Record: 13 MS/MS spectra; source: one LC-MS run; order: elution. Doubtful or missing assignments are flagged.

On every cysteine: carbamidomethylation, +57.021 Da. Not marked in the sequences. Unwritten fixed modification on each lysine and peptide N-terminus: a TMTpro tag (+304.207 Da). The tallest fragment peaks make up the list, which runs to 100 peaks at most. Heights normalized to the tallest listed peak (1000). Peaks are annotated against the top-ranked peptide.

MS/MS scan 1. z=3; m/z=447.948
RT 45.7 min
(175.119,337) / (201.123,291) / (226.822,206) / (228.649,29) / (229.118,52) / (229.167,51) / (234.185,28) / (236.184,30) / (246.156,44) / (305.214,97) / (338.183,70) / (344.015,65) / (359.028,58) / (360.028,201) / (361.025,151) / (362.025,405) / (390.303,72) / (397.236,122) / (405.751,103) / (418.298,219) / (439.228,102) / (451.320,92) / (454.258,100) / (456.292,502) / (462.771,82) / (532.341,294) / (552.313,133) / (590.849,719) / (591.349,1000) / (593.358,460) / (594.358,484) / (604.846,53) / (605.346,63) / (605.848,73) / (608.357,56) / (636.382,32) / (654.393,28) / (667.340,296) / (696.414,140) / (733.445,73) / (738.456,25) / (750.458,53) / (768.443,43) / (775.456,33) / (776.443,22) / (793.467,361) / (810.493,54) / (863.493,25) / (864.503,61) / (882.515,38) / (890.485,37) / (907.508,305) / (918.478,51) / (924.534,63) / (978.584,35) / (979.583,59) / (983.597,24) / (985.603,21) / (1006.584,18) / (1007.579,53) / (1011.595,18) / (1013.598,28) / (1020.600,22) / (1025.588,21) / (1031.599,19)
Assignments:
175.12,y1
246.16,y2
456.29,y4
228.65,y4^2
810.49,y7
405.75,y7^2
924.53,y8
462.77,y8^2
418.30,b1
532.34,b2
983.60,b6
696.41,y6-NH3
793.47,y7-NH3
397.24,y7-NH3^2
907.51,y8-NH3
454.26,y8-NH3^2
390.30,a1
636.38,int. PTRPLA
305.21,whole tag
Best candidate: INPTRPLAR [confident]
Backbone bonds with an ion: 6 of 8 | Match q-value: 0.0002 | Stretches of unproven order: P3-R5

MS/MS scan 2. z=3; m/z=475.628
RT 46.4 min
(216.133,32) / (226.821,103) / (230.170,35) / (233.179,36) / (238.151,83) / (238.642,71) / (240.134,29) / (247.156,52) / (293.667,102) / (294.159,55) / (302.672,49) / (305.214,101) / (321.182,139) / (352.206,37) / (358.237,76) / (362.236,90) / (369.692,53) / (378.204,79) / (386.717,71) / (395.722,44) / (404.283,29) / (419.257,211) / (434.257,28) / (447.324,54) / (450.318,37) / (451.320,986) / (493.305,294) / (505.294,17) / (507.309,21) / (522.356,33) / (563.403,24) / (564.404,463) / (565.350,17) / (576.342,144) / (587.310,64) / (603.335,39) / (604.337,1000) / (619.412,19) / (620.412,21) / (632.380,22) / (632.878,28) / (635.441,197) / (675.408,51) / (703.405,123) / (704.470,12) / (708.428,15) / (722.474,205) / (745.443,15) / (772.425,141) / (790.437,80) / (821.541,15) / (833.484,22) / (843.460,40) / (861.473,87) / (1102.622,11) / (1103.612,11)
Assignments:
451.32,y1
564.40,y2
635.44,y3
722.47,y4
821.54,y5
419.26,b1
604.34,b3
703.41,b4
790.44,b5
861.47,b6
587.31,b3-NH3
772.43,b5-H2O
843.46,b6-H2O
576.34,a3
675.41,a4
833.48,a6
305.21,whole tag
Best candidate: NGQVSAIK [confident]
Backbone bonds with an ion: 6 of 7 | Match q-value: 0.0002 | Stretches of unproven order: G2-Q3

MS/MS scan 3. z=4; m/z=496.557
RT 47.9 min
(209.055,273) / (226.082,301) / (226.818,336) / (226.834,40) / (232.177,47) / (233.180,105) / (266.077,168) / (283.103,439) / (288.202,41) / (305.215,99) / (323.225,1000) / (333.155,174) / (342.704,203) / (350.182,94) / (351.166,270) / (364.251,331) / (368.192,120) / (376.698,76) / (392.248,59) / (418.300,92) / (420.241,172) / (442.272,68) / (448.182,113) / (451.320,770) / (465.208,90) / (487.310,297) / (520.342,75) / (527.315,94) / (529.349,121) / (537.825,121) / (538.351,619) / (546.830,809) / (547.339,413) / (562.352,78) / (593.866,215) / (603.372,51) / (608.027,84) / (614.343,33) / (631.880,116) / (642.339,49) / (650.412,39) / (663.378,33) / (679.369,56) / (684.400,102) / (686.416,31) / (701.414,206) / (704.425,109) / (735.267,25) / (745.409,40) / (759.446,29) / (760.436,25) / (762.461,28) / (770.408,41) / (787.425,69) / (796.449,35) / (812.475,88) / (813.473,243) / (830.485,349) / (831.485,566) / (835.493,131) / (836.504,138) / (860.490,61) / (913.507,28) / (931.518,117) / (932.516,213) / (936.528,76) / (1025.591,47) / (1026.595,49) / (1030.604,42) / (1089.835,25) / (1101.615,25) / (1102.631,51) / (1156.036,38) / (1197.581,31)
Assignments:
451.32,y1
529.35,y4^2
593.87,y5^2
650.41,y6^2
418.30,b1
547.34,b2
684.40,b3
342.70,b3^2
520.34,y4-H2O^2
305.22,whole tag
Best candidate: LEHIESSKK [likely] / LEHIESKSK [unlikely]
These differ by one swap of neighbours.

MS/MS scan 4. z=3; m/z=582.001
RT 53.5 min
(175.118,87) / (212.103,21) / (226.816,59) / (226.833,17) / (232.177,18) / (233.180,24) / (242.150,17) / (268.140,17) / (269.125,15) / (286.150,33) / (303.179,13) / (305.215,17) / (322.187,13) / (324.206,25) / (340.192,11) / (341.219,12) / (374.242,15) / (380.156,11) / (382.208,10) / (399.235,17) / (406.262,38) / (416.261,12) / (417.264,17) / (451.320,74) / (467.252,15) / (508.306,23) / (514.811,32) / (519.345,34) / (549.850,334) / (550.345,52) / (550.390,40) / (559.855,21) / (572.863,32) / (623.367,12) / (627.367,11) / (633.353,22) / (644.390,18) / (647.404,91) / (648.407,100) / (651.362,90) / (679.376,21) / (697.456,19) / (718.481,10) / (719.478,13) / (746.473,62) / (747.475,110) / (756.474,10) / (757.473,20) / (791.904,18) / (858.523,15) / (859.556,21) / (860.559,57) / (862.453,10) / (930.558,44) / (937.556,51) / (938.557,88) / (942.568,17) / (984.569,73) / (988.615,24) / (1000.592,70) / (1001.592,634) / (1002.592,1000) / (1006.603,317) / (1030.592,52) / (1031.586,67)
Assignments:
451.32,y1
550.39,y2
697.46,y3
651.36,b4
862.45,b6
633.35,b4-H2O
623.37,a4
305.22,whole tag
Best candidate: GTSTPNANFVK [probable]
Backbone bonds with an ion: 5 of 10 | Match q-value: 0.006 | Stretches of unproven order: G1-T4, P5-N6, A7-N8
Further peaks fit a co-eluting peptide: TIQVLQR (2+), giving y1 175.12, y2 303.18, y3 416.26, b2 519.35, b3 647.40, b4 746.47, y6 756.47, b5 859.56

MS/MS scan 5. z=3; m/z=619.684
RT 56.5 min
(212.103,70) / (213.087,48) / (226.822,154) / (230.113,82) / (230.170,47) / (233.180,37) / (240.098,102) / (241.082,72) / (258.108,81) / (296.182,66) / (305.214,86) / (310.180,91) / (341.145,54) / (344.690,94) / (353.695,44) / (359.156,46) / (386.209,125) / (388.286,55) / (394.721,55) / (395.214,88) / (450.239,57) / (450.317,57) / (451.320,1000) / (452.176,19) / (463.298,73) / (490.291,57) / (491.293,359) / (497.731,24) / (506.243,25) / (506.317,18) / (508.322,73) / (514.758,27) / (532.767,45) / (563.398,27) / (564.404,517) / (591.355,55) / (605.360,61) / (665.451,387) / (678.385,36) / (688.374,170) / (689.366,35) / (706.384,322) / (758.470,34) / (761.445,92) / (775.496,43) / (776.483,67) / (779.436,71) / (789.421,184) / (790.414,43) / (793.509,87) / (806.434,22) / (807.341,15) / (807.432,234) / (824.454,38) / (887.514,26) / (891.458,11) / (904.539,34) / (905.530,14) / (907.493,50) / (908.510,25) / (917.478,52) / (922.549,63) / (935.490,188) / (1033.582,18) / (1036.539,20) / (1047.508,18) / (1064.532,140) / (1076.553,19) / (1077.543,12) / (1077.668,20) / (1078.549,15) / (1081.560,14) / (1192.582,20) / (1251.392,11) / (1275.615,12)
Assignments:
451.32,y1
564.40,y2
665.45,y3
793.51,y4
922.55,y5
491.29,b1
706.38,b3
807.43,b4
935.49,b5
1064.53,b6
1192.58,b7
775.50,y4-H2O
776.48,y4-NH3
904.54,y5-H2O
905.53,y5-NH3
1033.58,y6-NH3
688.37,b3-H2O
789.42,b4-H2O
917.48,b5-H2O
1047.51,b6-NH3
463.30,a1
591.36,a2
678.39,a3
779.44,a4
907.49,a5
1036.54,a6
212.10,int. TQ-H2O
230.11,int. TQ
240.10,int. QE-H2O
258.11,int. QE
341.15,int. TQE-H2O
359.16,int. TQE
305.21,whole tag
Best candidate: WQSTQEQTLK [confident]
Backbone bonds with an ion: 8 of 9 | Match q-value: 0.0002 | Stretches of unproven order: Q2-S3

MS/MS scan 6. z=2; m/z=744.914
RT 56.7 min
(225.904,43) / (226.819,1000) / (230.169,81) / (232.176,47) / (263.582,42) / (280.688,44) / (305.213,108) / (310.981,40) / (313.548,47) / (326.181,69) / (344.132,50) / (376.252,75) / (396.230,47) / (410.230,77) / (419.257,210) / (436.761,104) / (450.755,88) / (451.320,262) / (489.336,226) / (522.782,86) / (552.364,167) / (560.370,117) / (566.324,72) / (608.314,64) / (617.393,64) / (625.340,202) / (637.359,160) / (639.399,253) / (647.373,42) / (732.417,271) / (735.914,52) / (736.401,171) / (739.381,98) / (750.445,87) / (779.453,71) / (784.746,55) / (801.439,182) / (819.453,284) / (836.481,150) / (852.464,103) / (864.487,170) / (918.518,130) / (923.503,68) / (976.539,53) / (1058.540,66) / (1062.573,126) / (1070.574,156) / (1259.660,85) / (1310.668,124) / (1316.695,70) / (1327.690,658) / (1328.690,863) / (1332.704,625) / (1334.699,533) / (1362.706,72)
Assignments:
625.34,y7
739.38,y8
852.46,y9
923.50,y10
1070.57,y11
419.26,b1
566.32,b2
637.36,b3
750.45,b4
864.49,b5
326.18,y3-NH3
608.31,y7-NH3
735.91,precursor-H2O^2
736.40,precursor-NH3^2
305.21,whole tag
Best candidate: NFALNPAGGPAR [probable]
Backbone bonds with an ion: 5 of 11 | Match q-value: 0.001 | Stretches of unproven order: P6-R12

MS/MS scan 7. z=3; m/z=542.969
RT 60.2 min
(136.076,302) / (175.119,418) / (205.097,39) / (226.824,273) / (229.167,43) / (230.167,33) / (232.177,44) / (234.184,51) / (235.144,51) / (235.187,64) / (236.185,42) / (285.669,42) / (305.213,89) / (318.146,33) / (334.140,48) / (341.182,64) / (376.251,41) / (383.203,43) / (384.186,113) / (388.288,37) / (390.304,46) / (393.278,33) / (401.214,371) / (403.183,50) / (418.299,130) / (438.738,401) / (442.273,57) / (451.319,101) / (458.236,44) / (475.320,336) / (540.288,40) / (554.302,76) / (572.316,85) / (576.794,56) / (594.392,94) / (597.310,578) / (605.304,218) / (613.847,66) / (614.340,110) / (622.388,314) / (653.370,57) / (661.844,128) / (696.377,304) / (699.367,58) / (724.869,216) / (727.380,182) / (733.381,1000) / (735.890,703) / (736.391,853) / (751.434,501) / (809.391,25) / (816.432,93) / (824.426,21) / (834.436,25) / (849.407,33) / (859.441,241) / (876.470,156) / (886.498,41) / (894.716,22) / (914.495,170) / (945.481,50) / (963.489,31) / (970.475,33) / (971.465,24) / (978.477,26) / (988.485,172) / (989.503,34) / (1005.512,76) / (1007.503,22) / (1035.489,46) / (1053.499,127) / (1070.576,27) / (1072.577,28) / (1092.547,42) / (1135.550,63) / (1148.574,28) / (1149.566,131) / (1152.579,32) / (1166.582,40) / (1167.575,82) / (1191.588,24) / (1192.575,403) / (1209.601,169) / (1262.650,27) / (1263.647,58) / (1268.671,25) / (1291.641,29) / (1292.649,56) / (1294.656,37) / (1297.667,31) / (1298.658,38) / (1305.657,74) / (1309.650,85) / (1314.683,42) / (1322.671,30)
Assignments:
175.12,y1
401.21,y3
614.34,y5
876.47,y7
438.74,y7^2
1005.51,y8
1152.58,y9
576.79,y9^2
1209.60,y10
605.30,y10^2
418.30,b1
475.32,b2
622.39,b3
751.43,b4
914.50,b5
1070.58,b7
613.85,b8^2
383.20,y3-H2O
384.19,y3-NH3
540.29,y4-NH3
597.31,y5-NH3
696.38,y6-NH3
859.44,y7-NH3
988.49,y8-NH3
1135.55,y9-NH3
1191.59,y10-H2O
1192.58,y10-NH3
653.37,b9-H2O^2
390.30,a1
594.39,a3
886.50,a5
205.10,int. GF
334.14,int. GFE
136.08,immonium Y
305.21,whole tag
Best candidate: LGFEYVGRPER [confident]
Backbone bonds with an ion: 9 of 10 | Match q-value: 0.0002 | Stretches of unproven order: P9-E10

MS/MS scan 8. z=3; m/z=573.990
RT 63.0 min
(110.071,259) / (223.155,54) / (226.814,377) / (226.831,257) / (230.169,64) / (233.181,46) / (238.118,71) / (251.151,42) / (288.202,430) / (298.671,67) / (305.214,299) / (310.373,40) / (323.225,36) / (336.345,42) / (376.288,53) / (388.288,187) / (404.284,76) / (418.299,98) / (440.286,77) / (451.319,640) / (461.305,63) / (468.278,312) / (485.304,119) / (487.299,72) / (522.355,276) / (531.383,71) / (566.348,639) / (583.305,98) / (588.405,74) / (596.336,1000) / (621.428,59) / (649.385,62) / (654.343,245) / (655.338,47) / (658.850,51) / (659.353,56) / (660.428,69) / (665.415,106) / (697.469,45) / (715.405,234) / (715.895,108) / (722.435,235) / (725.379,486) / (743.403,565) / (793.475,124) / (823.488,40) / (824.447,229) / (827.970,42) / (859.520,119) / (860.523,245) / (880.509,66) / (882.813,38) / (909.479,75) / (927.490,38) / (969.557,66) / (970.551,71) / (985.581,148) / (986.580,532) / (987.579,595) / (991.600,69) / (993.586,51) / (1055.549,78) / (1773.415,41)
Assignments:
451.32,y1
566.35,y2
665.42,y3
722.44,y4
793.48,y5
880.51,y6
468.28,b1
596.34,b2
743.40,b3
927.49,b5
1055.55,b7
909.48,b5-H2O
440.29,a1
715.41,a3
305.21,whole tag
Best candidate: YQFPSAGVDK [confident]
Backbone bonds with an ion: 9 of 9 | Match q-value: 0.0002 | Stretches of unproven order: none

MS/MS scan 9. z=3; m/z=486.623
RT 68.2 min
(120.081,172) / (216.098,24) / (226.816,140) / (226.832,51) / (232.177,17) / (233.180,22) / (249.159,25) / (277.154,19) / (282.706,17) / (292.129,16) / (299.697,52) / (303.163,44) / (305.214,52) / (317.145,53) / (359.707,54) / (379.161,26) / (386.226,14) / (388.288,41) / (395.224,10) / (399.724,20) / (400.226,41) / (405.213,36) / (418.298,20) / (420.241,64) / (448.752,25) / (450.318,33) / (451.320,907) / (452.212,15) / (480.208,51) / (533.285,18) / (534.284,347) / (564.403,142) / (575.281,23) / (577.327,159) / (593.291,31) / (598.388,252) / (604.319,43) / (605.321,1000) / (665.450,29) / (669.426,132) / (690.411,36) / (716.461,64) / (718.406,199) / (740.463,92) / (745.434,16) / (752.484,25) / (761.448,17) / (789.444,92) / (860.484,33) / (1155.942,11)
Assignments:
451.32,y1
598.39,y2
299.70,y2^2
669.43,y3
740.46,y4
420.24,b1
534.28,b2
605.32,b3
718.41,b4
789.44,b5
860.48,b6
577.33,a3
690.41,a4
761.45,a5
120.08,immonium F
305.21,whole tag
Best candidate: DNALAAFK [confident]
Backbone bonds with an ion: 7 of 7 | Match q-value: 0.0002 | Stretches of unproven order: none

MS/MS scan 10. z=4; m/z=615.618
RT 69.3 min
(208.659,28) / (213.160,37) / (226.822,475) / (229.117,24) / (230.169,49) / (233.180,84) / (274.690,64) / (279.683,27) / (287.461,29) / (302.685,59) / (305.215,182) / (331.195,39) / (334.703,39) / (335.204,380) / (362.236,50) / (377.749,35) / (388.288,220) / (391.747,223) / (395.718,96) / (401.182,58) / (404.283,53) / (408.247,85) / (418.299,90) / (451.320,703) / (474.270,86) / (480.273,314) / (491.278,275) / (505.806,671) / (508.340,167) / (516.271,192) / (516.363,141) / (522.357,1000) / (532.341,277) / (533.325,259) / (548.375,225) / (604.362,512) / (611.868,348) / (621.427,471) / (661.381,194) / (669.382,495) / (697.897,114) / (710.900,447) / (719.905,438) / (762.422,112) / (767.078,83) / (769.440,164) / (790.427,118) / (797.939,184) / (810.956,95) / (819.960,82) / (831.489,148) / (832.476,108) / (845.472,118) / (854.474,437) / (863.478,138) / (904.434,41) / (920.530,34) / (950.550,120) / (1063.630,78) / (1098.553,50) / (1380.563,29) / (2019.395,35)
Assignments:
451.32,y1
522.36,y2
621.43,y3
418.30,b1
533.33,b2
604.36,b3
661.38,b4
790.43,b5
611.87,b6^2
669.38,b7^2
719.91,b8^2
769.44,b9^2
819.96,b10^2
863.48,b11^2
710.90,b8-H2O^2
810.96,b10-H2O^2
854.47,b11-H2O^2
213.16,int. IV
305.22,whole tag
Best candidate: LDAGEKDTVTSIVAK [confident]
Backbone bonds with an ion: 14 of 14 | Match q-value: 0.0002 | Stretches of unproven order: none

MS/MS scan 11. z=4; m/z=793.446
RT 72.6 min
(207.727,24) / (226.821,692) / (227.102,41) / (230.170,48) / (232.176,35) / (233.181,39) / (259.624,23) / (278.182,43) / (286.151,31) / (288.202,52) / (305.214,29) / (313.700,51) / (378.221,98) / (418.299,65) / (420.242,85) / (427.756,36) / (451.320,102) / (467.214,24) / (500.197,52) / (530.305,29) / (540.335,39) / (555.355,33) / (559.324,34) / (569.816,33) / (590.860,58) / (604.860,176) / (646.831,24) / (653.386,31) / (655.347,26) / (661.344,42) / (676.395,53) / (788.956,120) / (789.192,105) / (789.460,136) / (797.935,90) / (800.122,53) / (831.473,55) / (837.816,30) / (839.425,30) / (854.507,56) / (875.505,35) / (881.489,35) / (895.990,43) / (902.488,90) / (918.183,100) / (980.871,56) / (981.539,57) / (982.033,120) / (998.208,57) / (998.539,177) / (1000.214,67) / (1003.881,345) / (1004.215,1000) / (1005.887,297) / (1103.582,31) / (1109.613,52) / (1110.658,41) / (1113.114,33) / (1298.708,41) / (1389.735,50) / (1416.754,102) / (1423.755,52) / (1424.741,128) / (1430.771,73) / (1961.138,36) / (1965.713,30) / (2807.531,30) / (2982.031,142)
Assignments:
530.31,y4
661.34,y5
902.49,y7
788.96,y10^2
982.03,y14^2
1103.58,y16^2
420.24,b1
540.34,b4^2
604.86,b5^2
653.39,b6^2
797.94,b9^2
676.40,b10^3
286.15,y2-NH3
881.49,y12-NH3^2
789.19,precursor-NH3^4
305.21,whole tag
789.46,y10^2+i
Best candidate: DLKNEPSSDKLEQIMNIQR [confident]
Backbone bonds with an ion: 10 of 18 | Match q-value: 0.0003 | Stretches of unproven order: L2-K3, S7-D9, L11-E12, Q13-I14, N16-R19

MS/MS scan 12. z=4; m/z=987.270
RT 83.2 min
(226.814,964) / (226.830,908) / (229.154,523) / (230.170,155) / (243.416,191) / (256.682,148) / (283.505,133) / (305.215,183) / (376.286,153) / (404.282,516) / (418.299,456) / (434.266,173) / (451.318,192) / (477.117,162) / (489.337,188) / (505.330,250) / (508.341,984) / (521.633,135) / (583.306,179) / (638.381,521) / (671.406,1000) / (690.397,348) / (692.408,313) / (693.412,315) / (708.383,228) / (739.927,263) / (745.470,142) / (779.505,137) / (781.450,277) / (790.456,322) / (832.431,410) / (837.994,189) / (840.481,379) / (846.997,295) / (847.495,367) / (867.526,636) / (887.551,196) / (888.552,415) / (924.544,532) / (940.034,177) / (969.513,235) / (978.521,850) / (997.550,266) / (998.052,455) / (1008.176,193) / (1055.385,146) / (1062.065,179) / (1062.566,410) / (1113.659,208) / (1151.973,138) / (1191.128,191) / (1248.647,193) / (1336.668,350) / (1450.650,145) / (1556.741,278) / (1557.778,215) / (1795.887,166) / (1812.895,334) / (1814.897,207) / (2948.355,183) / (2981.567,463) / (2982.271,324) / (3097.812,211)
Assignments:
451.32,y1
508.34,y2
671.41,y3
867.53,y5
434.27,y5^2
924.54,y6
690.40,b6^2
739.93,b7^2
790.46,b8^2
847.00,b9^2
940.03,b10^2
997.55,b11^2
1062.07,b12^2
708.38,b12^3
832.43,b15^3
1008.18,b20^3
2981.57,y21-H2O
781.45,b8-H2O^2
837.99,b9-H2O^2
305.22,whole tag
847.50,b9^2+i
998.05,b11^2+i
1062.57,b12^2+i
Best candidate: YLHDNKVTIWDEWADENGNLGPVYGK [confident]
Backbone bonds with an ion: 13 of 25 | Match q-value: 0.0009 | Stretches of unproven order: Y1-K6, W13-D15, E16-L20, P22-V23

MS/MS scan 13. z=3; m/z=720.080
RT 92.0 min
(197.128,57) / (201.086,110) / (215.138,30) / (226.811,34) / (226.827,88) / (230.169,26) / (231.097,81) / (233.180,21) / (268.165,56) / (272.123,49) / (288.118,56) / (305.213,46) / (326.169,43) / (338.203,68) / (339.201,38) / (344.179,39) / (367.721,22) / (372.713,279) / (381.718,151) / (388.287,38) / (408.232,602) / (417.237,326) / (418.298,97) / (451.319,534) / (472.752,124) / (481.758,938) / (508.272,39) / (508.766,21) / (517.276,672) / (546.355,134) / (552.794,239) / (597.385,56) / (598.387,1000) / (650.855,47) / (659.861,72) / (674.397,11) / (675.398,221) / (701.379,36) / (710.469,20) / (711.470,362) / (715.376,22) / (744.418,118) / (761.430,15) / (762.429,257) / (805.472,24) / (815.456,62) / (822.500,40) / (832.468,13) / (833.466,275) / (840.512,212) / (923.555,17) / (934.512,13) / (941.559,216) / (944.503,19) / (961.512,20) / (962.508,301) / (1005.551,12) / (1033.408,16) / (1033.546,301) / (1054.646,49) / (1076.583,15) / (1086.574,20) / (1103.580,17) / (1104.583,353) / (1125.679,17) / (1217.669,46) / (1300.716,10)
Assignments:
451.32,y1
598.39,y2
711.47,y3
840.51,y4
941.56,y5
1054.65,y6
1125.68,y7
418.30,b1
546.36,b2
675.40,b3
762.43,b4
833.47,b5
962.51,b6
1033.55,b7
1104.58,b8
1217.67,b9
822.50,y4-H2O
923.56,y5-H2O
744.42,b4-H2O
815.46,b5-H2O
944.50,b6-H2O
1086.57,b8-H2O
805.47,a5
934.51,a6
1005.55,a7
1076.58,a8
197.13,int. LT-H2O
201.09,int. AE
215.14,int. LT
231.10,int. TE
272.12,int. AEA
288.12,int. ESA
326.17,int. LTE-H2O
344.18,int. LTE
305.21,whole tag
Best candidate: LQESAEAALTEIFK [confident]
Backbone bonds with an ion: 13 of 13 | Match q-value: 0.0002 | Stretches of unproven order: none

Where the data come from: Material from Bdellovibrio bacteriovorus HD100 was analysed. Proteins were proteolysed with trypsin. The experiment used Orbitrap Fusion Lumos as its mass spectrometer.